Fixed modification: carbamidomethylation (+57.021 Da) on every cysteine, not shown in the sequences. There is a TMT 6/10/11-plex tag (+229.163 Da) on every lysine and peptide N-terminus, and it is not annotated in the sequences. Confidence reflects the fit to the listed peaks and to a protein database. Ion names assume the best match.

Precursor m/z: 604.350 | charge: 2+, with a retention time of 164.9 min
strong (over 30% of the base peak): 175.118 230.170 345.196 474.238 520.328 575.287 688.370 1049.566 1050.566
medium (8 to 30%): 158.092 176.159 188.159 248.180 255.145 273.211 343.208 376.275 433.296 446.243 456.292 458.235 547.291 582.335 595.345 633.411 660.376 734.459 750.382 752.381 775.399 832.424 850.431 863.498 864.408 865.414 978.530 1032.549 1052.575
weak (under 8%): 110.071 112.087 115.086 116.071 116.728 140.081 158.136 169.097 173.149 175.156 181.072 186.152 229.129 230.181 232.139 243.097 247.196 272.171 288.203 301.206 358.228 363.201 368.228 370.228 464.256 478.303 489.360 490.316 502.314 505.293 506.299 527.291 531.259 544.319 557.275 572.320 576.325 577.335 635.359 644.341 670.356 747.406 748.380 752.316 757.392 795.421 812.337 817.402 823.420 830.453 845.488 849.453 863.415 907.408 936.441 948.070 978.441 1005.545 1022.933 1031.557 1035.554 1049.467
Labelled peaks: 376.275 (y1) | 433.296 (y2) | 520.328 (y3) | 633.411 (y4) | 734.459 (y5) | 863.498 (y6) | 345.196 (b1) | 474.238 (b2) | 575.287 (b3) | 688.370 (b4) | 775.399 (b5) | 832.424 (b6) | 502.314 (y3-18) | 845.488 (y6-18) | 557.275 (b3-18) | 670.356 (b4-18) | 757.392 (b5-18) | 446.243 (a2) | 547.291 (a3) | 660.376 (a4) | 747.406 (a5) | 595.345 (p-18^2) | 230.170 (tag ion)
Possible identities:
* DETISGK (99%)
Modified residues: only the fixed ones; Elemental formula: C46[13C]8H92N10[15N]2O18; Calculated mass: 1206.6862 Da; Backbone bonds with an ion: 6 of 6; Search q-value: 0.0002; Organism: Chlamydomonas reinhardtii; Order taken from the database: none

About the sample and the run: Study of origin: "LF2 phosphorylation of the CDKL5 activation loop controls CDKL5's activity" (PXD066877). Source species: Chlamydomonas reinhardtii. Sample conditions: method: TMT 6-plex, Q Exactive Plus. The peptides come from proteins digested with trypsin. Fragmentation: HCD.